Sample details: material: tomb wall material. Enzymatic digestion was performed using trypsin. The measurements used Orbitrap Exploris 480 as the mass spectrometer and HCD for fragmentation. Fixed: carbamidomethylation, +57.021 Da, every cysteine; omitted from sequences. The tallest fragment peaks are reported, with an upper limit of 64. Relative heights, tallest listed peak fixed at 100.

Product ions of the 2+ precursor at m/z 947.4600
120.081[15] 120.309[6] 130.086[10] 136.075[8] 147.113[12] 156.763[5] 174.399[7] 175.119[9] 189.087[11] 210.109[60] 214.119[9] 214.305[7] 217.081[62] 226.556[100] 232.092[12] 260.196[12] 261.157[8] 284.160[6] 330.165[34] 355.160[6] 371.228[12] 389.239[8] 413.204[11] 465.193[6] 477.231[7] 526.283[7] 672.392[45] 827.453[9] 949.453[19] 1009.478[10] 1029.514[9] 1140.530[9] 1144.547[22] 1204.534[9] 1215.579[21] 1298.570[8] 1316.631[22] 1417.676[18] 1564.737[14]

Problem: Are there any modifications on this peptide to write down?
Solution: No modification to report.

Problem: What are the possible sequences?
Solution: SEIFTTADDNQPSVEIK 0.99

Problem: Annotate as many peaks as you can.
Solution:
- b2, 217.081
- y6, 672.392
- b3, 330.165
- y10, 1144.547
- y12, 1316.631
- y11, 1215.579
- y13, 1417.676
- F immonium, 120.081
- y14, 1564.737
- y3-H2O, 371.228
- y2, 260.196
- y1, 147.113
- a2, 189.087
- int(PSVE), 413.204
- y1-NH3, 130.086
- y9, 1029.514
- y3, 389.239
- int(IF), 261.157
- b4, 477.231
- int(PSVEI), 526.283
- int(PSV), 284.160